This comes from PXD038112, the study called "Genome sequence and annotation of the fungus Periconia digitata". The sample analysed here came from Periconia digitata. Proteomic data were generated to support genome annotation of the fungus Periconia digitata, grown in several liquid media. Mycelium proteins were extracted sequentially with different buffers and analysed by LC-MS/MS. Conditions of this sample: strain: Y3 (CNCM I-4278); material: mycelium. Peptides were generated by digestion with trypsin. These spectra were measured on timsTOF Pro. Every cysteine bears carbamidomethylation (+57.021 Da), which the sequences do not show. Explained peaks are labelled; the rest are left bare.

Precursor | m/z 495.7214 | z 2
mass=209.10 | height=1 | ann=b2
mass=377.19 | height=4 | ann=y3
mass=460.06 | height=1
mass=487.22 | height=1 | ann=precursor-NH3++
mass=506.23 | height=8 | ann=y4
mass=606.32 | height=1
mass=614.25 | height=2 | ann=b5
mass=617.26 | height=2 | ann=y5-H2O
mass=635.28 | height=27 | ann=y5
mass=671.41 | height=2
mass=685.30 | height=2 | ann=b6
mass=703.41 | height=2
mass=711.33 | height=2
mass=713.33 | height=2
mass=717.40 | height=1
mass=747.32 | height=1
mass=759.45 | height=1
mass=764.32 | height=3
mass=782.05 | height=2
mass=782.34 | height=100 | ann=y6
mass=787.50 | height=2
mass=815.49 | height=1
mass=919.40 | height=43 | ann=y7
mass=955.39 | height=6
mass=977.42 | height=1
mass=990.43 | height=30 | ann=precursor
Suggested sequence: AHFEEAMR
Probability: 99%
Other candidates: none close
Mods: none
Chemical formula: C42H63N13O13S
Monoisotopic mass: 989.4389 Da
Backbone bonds with an ion: 6 of 7
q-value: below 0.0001
From protein: Cell division control protein 48 (PDIGIT_LOCUS14113, A0A9W4XYZ5)
Residues: 755-762
Protein's organism: Periconia digitata
Observed mass: 989.428 Da